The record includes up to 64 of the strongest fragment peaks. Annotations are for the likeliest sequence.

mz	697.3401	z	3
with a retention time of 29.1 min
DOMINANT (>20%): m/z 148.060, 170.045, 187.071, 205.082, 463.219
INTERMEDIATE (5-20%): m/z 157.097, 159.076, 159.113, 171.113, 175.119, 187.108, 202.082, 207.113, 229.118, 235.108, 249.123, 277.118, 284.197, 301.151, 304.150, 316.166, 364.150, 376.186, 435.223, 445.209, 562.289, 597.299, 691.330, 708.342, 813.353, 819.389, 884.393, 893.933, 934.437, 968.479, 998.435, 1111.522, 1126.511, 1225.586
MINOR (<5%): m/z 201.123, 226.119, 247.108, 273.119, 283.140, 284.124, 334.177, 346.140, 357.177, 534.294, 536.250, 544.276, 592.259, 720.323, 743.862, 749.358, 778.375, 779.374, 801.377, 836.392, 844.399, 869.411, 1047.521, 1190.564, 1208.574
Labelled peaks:
148.060  y1 +E
205.082  y2 +G
304.150  y3 +V
187.108  b2 +VS
334.177  b3 +F
463.219  b4 +E
562.289  b5 +V
691.330  b6 +E
819.389  b7 +Q
1190.564  b11
708.342  b13^2 +PQ
743.862  b14^2 +A
844.399  b16^2 +SN
893.933  b17^2 +V
187.071  y2-18
316.166  b3-18
445.209  b4-18
544.276  b5-18
801.377  b7-18
778.375  b15-18^2
159.113  a2
435.223  a4
534.294  a5
157.097  VG internal
159.076  AS internal
201.123  EV-28 internal
202.082  SN internal
207.113  SF-28 internal
226.119  PQ internal
229.118  EV internal
235.108  SF internal
249.123  FE-28 internal
273.119  ASN internal
277.118  FE internal
283.140  GPQ internal
301.151  SNV internal
346.140  SFE-18 internal
357.177  VEQ internal
364.150  SFE internal
376.186  FEV internal
597.299  PQASNV internal
Plausible peptides:
1) VSFEVEQGQ[+0.9840]KGPQASNVVGE (high)
2) VSFEVEQGQKGPQ[+0.9840]ASNVVGE (very low)
Calculated mass: 2088.9964 Da; Error: +1.0 ppm; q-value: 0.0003; Precursor neutral mass: 2088.998 Da

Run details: In terms of species, the sample is from Aliivibrio salmonicida LFI1238. Sample conditions: strain: LFI1238; medium: minimal medium with 1% beta-chitin as sole carbon source; time: mid-exponential phase. The sample was digested using trypsin. The mass spectrometer used was Q Exactive, with HCD as the fragmentation method.